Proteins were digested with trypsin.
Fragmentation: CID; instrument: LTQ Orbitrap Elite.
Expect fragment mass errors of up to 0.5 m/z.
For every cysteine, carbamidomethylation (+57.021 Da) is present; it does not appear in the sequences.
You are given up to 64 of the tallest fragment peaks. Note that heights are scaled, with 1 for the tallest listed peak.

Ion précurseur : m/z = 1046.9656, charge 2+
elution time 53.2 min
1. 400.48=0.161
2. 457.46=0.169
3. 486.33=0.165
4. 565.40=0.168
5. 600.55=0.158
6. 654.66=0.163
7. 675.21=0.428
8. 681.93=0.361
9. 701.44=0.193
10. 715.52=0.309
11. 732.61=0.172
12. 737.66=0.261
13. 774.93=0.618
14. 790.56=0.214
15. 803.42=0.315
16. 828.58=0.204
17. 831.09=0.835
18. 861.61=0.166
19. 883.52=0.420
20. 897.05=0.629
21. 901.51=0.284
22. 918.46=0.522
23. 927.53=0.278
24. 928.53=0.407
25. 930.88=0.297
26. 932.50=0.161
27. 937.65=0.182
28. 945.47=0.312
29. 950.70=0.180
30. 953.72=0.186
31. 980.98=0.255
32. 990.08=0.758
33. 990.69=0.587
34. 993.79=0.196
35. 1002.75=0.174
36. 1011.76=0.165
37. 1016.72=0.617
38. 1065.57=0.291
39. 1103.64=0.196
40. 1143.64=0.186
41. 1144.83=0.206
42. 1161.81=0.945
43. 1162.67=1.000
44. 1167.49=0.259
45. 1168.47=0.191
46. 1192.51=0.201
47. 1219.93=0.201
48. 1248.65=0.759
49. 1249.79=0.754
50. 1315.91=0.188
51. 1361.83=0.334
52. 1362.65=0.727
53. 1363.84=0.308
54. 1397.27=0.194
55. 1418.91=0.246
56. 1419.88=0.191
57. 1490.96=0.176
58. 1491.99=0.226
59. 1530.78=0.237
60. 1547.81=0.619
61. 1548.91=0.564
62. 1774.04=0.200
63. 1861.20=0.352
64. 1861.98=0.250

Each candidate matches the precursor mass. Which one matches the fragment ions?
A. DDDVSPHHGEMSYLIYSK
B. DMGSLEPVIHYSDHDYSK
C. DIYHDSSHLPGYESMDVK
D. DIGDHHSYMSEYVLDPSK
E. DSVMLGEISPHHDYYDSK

E. Matching b and y ions: 3 for A, 3 for B, 4 for C, 7 for D and 14 for E.

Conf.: very high
Ion assignments: {"1161.81": "y9", "831.09": "y14^2", "1248.65": "y10", "1547.81": "y13", "1548.91": "y13 isotope", "675.21": "y5", "1361.83": "y11", "927.53": "y7", "1418.91": "b13", "1530.78": "y13-NH3", "790.56": "y6", "1419.88": "b13 isotope", "1143.64": "y9-H2O", "1490.96": "y12", "732.61": "b7", "932.50": "b9"}